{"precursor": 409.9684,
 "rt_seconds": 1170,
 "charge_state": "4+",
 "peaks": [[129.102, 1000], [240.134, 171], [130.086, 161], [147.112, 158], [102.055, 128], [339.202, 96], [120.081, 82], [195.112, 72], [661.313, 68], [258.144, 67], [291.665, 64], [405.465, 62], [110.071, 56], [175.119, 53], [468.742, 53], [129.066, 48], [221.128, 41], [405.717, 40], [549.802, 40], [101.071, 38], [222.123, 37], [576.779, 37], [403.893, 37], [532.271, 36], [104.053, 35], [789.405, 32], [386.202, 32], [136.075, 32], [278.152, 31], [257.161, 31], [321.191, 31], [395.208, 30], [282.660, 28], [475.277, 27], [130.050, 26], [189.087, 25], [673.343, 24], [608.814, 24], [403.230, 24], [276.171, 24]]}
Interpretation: EKVKDTFKEEQQK (confident)
Precursor mass error: -1.4 ppm | Intensity explained: 79% | Bonds covered: 8 of 12 | From protein: Glycerol-3-phosphate acyltransferase 4 (GPAT4, Q86UL3) | Protein positions: 428-440
Fragment matches: imm. Q (101.071), a1 (102.055), imm. F (120.081), y1-18 (129.102), y1-17 (130.086), y1 (147.112), b2-18 (240.134), y2-18 (257.161), b2 (258.144), internal FK (276.171), b5-18^2+ (291.665), b3-18 (339.202), y3-17 (386.202), y6^2+ (395.208), y3 (403.230), prec-18^4+ (405.465), prec-18^4+ isotope (405.717), y7^2+ (468.742), y4 (532.271), y9^2+ (576.779), b10-18^2+ (608.814), y5 (661.313), y6 (789.405)

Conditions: Material from Homo sapiens was analysed. Experimental condition: method: strong cation exchange fractionation; extract: strong cation exchange peptide fraction; fraction: SCX fraction 5. Enzyme used for proteolysis: trypsin. Spectra were acquired by HCD fragmentation.